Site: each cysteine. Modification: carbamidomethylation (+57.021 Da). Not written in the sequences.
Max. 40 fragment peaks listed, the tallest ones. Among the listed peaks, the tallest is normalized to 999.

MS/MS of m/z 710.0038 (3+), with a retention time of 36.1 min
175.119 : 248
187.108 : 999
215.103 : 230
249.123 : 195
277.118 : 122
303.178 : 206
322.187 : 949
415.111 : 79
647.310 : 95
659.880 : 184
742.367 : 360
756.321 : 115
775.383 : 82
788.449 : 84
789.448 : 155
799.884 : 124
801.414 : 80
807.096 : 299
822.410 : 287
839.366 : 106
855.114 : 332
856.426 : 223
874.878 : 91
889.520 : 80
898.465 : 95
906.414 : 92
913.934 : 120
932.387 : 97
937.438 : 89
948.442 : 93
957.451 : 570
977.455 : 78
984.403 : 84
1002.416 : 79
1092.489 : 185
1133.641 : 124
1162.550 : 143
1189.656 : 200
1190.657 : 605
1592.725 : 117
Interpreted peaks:
| m/z | ion |
|---|---|
| 175.119 | y1 |
| 322.187 | y2 |
| 822.410 | y7 |
| 937.438 | y8 |
| 742.367 | y12²⁺ |
| 799.884 | y13²⁺ |
| 856.426 | y14²⁺ |
| 913.934 | y15²⁺ |
| 957.451 | y16²⁺ |
| 215.103 | b2 |
| 948.442 | b8 |
| 1592.725 | b14 |
| 647.310 | y5-NH3 |
| 1162.550 | y10-H2O |
| 187.108 | a2 |
Best candidate: DVSDLDFRDKDGTQVDFR [very strong, 99%]
Molecular formula: C90H138N26O34
Calculated mass: 2126.9869 Da
Precursor mass error: +1.3 ppm
Matched intensity: 55%
Backbone bonds with an ion: 11 of 17
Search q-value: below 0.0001
Observed mass: 2126.990 Da
Stretches of unproven order: D1-V2, F7-R8, D9-K10, G12-Q14, V15-D16

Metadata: The sample material stems from Homo sapiens. The sample: strain: HEK293T; material: cells; treatment: paclitaxel (mitotic arrest); time: mitosis; medium: DMEM with 10% fetal bovine serum; extract: anti-FLAG immunoprecipitation, in-gel digest. Digestion enzyme: trypsin. Acquisition details: instrument Q Exactive HF, fragmentation HCD.